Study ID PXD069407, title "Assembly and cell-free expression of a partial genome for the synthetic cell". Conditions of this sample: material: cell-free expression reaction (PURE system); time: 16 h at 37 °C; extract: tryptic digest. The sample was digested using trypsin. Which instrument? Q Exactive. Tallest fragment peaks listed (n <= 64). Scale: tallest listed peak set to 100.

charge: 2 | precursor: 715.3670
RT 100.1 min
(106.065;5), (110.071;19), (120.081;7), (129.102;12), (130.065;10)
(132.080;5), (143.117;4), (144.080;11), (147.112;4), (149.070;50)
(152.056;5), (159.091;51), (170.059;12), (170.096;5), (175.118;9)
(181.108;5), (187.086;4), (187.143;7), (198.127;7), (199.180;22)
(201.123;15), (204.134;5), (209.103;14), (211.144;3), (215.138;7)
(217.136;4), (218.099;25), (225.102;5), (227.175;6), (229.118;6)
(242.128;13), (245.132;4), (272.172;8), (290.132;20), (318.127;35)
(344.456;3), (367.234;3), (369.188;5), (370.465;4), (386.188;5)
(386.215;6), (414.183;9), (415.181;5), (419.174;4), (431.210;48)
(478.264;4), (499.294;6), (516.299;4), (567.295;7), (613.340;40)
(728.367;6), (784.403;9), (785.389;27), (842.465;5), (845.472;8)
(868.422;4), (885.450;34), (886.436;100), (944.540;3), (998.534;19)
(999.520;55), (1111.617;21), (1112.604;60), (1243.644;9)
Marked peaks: y_1 +R (175.12), y_2 +P (272.17), y_3 +N (386.22), y_4 +L (499.29), y_5 +N (613.34), y_6 +N[+0.9840] (728.37), y_7 +G (785.39), y_8 +T (886.44), y_9 +I (999.52), y_10 +L (1112.60), y_11 +M (1243.64), b_2 +WM (318.13), b_3 +L (431.21), y_3-NH3 (369.19), y_8-H2O (868.42), a_2 (290.13), internal IT-CO (187.14), internal LI-CO (199.18), internal IT (215.14), internal ML-CO (217.14), internal LI (227.18), internal ML (245.13), immonium W (159.09)
Top candidate: WMLITGN[+0.9840]NLNPR
Chance of being right: 98%
Modifications: deamidation on N7 | Calculated monoisotopic mass: 1428.7184 Da | Precursor mass error: +0.8 ppm | Bond coverage: 11 of 11 | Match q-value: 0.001 | Protein match: CDP-diacylglycerol--serine O-phosphatidyltransferase PssA (pssA, P23830) | Observed mass: 1428.719 Da